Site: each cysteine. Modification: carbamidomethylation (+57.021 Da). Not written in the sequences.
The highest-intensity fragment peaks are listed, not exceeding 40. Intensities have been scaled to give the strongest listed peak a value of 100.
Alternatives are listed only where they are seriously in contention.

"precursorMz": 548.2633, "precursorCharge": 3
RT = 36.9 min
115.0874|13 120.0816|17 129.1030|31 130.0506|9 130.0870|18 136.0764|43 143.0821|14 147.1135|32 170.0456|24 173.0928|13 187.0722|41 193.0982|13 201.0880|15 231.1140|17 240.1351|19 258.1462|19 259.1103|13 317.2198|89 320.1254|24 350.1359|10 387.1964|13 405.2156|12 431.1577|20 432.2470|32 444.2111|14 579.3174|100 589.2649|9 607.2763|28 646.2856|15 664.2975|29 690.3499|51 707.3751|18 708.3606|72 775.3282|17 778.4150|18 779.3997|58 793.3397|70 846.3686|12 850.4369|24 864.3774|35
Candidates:
  KEEGYGEAAQ[Deamidated]FDGLK	low
  KEEGYGEAAQFDGLK as its M+1 isotope	low
A deamidated peptide is hard to tell from a heavier isotope of the unmodified one.
Protein: Protein-arginine deiminase type-1 (PADI1, Q9ULC6)
Precursor neutral mass: 1641.768 Da
Peaks accounted for under the best match: 115.0874 -> int(AA-CO); 120.0816 -> F immonium; 129.1030 -> y1-H2O; 130.0870 -> y1-NH3; 136.0764 -> Y immonium; 143.0821 -> int(AA); 147.1135 -> y1; 173.0928 -> int(EA-CO); 187.0722 -> int(EG); 201.0880 -> int(EA); 240.1351 -> b2-H2O; 258.1462 -> b2; 317.2198 -> y3; 320.1254 -> int(FDG); 350.1359 -> int(EGY); 432.2470 -> y4; 444.2111 -> b4; 579.3174 -> y5; 589.2649 -> b5-H2O; 607.2763 -> b5; 646.2856 -> b6-H2O; 664.2975 -> b6; 690.3499 -> y6-H2O; 708.3606 -> y6; 775.3282 -> b7-H2O; 779.3997 -> y7; 793.3397 -> b7; 846.3686 -> b8-H2O; 850.4369 -> y8; 864.3774 -> b8

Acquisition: organism=Homo sapiens. Protein digestion was performed with trypsin. Fragmented using HCD.